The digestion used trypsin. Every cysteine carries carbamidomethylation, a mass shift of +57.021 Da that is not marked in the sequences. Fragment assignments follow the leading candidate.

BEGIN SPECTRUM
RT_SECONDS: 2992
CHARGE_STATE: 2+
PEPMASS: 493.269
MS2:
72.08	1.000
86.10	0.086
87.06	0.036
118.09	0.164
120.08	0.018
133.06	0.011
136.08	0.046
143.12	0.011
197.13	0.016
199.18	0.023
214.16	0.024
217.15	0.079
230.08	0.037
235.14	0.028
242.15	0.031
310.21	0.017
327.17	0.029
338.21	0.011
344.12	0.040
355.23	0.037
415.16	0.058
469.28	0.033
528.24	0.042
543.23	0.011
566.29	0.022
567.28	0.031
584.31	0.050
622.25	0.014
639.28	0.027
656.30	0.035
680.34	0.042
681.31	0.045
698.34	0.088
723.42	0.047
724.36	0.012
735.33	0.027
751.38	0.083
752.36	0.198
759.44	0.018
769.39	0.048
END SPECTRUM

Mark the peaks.
y1+ = 118.09; y2+ = 217.15; b2+ = 242.15; b3+ = 355.23; b4+ = 469.28; b5+ = 584.31; b6+ = 698.34; b7+ = 769.39; b3-NH3+ = 338.21; b5-H2O+ = 566.29; b5-NH3+ = 567.28; b6-H2O+ = 680.34; b6-NH3+ = 681.31; b7-H2O+ = 751.38; b7-NH3+ = 752.36; a2+ = 214.16; ND internal = 230.08; NDN internal = 344.12; NDNA internal = 415.16; imm(V) = 72.08; imm(L/I) = 86.10; imm(N) = 87.06

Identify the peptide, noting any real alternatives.
1. QLINDNAVV 0.99

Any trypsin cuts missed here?
None present.